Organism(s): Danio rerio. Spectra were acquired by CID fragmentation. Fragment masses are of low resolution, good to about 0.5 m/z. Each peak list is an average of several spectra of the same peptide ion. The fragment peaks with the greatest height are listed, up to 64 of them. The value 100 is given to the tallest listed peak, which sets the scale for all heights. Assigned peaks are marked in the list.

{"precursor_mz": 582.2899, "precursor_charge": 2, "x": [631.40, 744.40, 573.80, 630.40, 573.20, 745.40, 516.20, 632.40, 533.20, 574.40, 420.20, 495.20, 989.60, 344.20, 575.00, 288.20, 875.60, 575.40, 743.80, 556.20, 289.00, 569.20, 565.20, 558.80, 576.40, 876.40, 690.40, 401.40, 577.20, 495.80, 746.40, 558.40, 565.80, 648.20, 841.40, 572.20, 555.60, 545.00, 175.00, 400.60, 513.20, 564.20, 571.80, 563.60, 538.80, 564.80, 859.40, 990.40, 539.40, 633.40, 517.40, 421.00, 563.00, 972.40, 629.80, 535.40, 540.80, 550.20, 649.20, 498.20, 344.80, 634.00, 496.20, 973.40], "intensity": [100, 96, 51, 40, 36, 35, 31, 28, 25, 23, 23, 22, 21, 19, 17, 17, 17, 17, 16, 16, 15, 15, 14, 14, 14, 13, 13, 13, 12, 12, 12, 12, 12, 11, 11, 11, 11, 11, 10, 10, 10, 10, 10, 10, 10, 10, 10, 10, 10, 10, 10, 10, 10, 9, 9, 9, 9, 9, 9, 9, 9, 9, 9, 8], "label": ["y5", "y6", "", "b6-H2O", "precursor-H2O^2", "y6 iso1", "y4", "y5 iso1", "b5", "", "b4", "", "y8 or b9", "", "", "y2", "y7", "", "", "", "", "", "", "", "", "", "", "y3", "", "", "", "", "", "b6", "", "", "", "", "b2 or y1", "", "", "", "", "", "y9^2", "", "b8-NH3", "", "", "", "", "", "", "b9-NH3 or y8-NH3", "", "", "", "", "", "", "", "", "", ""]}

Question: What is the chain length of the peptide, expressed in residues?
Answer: Length: 10 residues.

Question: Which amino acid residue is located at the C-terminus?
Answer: The residue is arginine (R).

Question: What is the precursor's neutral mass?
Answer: Take the m/z, subtract 1.00728, multiply what remains by 2, and you get 1162.565 Da.

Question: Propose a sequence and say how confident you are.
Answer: SSNMLDDILR (confident, 99%)

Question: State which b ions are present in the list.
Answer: b4, b5 and b6.

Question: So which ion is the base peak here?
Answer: mz=631.40; ion=y5; description=the last 5 residues (DDILR), charge 1+

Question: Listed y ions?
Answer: y2, y3, y4, y5, y6, y7 and y9.